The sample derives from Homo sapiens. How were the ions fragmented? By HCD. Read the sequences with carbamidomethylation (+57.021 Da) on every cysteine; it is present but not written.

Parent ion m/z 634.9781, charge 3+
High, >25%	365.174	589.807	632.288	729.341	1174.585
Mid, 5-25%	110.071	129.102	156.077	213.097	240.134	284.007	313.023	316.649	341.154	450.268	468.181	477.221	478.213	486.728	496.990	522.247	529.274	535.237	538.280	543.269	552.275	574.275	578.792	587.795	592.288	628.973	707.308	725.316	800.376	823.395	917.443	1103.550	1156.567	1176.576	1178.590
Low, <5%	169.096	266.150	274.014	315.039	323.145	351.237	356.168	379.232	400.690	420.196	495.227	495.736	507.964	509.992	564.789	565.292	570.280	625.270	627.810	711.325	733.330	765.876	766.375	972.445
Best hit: EKNSQ(+0.98)HPPALAPPGHQGH - 60%; EKN(+0.98)SQHPPALAPPGHQGH - 40%
Source protein: Zinc transporter ZIP5 (SLC39A5, Q6ZMH5) | Protein's organism: Homo sapiens
Fragment annotation (top candidate): 365.174 y7²⁺ | 729.341 y7 | 632.288 y6 | 589.807 y12²⁺ | 1174.585 b11 | 1156.567 b11-H2O | 725.316 b6 | 587.795 b11²⁺ | 707.308 b6-H2O | 578.792 b11-H2O²⁺ | 800.376 y8 | 823.395 y16²⁺ | 156.077 y1 | 316.649 y6²⁺ | 240.134 b2-H2O | 486.728 b9-H2O²⁺ | 110.071 H immonium | 543.269 b10-H2O²⁺ | 450.268 internal PPALA | 552.275 b10²⁺ | 535.237 y5 | 628.973 parent-H2O³⁺ | 478.213 y4 | 213.097 y2 | 574.275 internal PPGHQG | 1178.590 y12 | 468.181 internal NSQ(+0.98)H | 341.154 y3 | 1103.550 b10 | 477.221 internal PGHQG | 972.445 b9-H2O | 495.736 b9²⁺ | 400.690 y8²⁺ | 379.232 internal PPAL | 766.375 y15²⁺ | 266.150 internal PPA | 169.096 internal PA | 420.196 internal PGHQ | 627.810 b12-NH3²⁺ | 323.145 y3-H2O